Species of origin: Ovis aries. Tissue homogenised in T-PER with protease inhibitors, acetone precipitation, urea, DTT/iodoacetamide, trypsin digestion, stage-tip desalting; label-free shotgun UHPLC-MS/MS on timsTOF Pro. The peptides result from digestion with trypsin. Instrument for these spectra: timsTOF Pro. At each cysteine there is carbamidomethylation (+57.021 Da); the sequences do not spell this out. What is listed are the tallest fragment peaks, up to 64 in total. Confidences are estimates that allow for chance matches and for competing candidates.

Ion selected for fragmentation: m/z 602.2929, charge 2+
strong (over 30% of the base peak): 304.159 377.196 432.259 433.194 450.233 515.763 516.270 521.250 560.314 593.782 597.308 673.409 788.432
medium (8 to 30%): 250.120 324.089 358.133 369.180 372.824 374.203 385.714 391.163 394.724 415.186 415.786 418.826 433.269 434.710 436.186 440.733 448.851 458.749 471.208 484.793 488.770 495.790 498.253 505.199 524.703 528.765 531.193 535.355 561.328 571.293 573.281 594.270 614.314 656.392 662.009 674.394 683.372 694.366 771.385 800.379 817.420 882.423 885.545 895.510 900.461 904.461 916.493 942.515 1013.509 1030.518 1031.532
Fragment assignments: 304.159: y2 +ER | 432.259: y3 +K | 560.314: y4 +Q | 673.409: y5 +L | 788.432: y6 +D | 394.724: y6++ | 916.493: y7 +Q | 458.749: y7++ | 1030.518: y8 +N | 515.763: y8++ | 531.193: b4 | 771.385: y6-NH3 | 385.714: y6-H2O++ | 450.233: y7-NH3++ | 1013.509: y8-NH3 | 882.423: b7-H2O | 593.782: precursor-NH3++
Candidates, best first:
  [Acetyl]-MNQDLQKER, 0.99
Theoretical neutral mass: 1202.5714 Da | Cleavages seen: 7 of 8 | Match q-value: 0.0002 | Precursor neutral mass: 1202.571 Da